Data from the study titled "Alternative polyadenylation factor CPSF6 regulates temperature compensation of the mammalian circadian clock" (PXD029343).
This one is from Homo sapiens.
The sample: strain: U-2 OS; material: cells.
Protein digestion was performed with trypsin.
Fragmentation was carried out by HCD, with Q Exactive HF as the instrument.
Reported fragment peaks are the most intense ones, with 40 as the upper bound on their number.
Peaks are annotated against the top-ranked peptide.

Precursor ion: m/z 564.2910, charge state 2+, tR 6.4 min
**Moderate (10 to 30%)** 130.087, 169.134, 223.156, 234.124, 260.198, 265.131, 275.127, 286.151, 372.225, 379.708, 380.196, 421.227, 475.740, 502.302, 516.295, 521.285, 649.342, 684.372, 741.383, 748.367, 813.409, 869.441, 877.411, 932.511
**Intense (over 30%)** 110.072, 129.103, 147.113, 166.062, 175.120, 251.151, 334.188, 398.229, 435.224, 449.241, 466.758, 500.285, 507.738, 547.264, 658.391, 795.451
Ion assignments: imm. H at 110.072 | y1-H2O at 129.103 | y1-NH3 at 130.087 | y1 at 147.113 | a2 at 223.156 | b2 at 251.151 | y2 at 260.198 | b3 at 380.196 | y6 at 748.367 | y7 at 877.411
Best candidate: HLETEEELK (prob. 90%)
Elemental formula: C48H78N12O19
Bond coverage: 4 of 8
Organism: Homo sapiens
Neutral mass: 1126.567 Da